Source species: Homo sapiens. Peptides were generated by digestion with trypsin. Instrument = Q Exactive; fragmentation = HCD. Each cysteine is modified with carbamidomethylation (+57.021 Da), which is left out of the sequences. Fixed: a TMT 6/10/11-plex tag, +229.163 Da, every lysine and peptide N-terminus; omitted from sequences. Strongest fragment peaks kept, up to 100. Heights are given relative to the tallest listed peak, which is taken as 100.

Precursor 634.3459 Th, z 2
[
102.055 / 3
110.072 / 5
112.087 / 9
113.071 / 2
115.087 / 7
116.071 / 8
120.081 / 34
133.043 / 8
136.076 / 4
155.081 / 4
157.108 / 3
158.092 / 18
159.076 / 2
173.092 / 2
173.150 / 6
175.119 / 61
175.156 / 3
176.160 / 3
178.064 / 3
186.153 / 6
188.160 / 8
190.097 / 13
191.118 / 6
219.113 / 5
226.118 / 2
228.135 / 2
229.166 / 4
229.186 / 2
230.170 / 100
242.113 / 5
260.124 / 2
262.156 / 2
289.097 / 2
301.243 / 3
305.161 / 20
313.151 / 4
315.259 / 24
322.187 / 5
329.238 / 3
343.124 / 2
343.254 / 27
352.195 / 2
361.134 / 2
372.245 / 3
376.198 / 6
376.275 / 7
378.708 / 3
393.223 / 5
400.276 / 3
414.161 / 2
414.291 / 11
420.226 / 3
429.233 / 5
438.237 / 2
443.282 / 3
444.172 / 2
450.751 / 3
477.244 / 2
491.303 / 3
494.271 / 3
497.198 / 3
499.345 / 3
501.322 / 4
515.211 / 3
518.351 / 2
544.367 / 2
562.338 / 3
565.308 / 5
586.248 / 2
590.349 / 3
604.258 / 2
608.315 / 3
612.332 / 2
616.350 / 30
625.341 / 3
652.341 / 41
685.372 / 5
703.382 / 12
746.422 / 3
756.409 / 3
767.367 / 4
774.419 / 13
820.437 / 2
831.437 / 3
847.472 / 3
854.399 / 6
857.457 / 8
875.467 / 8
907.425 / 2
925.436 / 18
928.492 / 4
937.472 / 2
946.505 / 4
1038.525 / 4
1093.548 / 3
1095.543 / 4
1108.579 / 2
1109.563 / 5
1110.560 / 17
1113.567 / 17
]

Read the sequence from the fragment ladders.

The uncharged mass of the precursor at m/z 634.3459 (2+) is 1266.677 Da.

y series (read from the C-terminus; start 19.018, water plus a proton):
y1 175.119: +156.101 = R
y2 322.187: +147.068 = F
y3 393.223: +71.036 = A
y4 494.271: +101.048 = T
y5 565.308: +71.037 = A
y6 652.341: +87.033 = S
y7 767.367: +115.026 = a gap consistent with D
y8 854.399: +87.032 = S
y9 925.436: +71.037 = A
Mass difference, last y ion to MH+: 342.25 = L/I with the terminal +229.16

b series, N-terminal residue first, counted from a proton (1.007):
b1 343.254: +342.247 = L/I with the terminal +229.16
b2 414.291: +71.037 = A
b3 501.322: +87.031 = S
b4 616.350: +115.028 = a gap consistent with D
b5 703.382: +87.032 = S
b6 774.419: +71.037 = A
b7 875.467: +101.048 = T
b8 946.505: +71.038 = A
MH+ minus water minus the last b ion: 303.17 = a gap (could be F + R, in either order)

The steps fix LAS{115.028}SATAFR, where a mass stands for residues that they leave open. Each L may be isoleucine.

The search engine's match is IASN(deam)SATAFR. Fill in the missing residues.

115.028 = N(deam) (calculated 115.027)
The peptide's calculated mass is 1266.677 Da.

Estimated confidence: 99%
Peak identities: {"cleaved tag": 230.17, "y1": 175.12, "y6": 652.34, "imm. F": 120.08, "b4": 616.35, "b1": 343.25, "a1": 315.26, "y2-NH3": 305.16, "y9": 925.44, "y1-NH3": 158.09, "b6": 774.42, "b5": 703.38, "b2": 414.29, "imm. R-NH3": 112.09, "b7": 875.47, "b7-H2O": 857.46, "y8": 854.40, "y3-NH3": 376.20, "internal-AF-CO": 191.12, "b5-H2O": 685.37, "internal-SAT-H2O": 242.11, "y5": 565.31, "internal-AF": 219.11, "y2": 322.19, "y3": 393.22, "b8": 946.51, "b8-H2O": 928.49, "y7": 767.37, "internal-AT-H2O": 155.08, "b3": 501.32, "a6": 746.42, "y4": 494.27, "precursor-H2O²⁺": 625.34, "y1-H2O": 157.11, "b6-H2O": 756.41, "a7": 847.47, "internal-SAT": 260.12, "internal-AT": 173.09, "y4-NH3": 477.24, "internal-AS": 159.08, "y9-H2O": 907.43, "internal-ASN(deam)S": 361.13}